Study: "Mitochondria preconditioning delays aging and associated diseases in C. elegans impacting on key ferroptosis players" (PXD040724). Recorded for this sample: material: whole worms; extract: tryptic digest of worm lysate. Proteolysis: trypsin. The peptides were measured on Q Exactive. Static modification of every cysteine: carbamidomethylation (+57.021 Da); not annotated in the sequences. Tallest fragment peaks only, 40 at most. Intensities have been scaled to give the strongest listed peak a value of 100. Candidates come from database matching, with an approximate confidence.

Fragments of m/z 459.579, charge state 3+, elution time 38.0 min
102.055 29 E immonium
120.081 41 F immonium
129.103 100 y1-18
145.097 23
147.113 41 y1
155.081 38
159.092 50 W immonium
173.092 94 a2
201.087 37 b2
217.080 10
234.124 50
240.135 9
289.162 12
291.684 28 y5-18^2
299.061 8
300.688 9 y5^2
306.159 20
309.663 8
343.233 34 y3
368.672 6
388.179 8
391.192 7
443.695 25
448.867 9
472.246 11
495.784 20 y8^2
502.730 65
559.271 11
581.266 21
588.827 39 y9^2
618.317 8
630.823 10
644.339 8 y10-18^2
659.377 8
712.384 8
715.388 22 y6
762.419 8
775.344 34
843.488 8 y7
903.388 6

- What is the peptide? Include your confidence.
  AEWFKDEKPVK
Confidence in the match: almost certain
Also possible: none

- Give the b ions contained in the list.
  b2.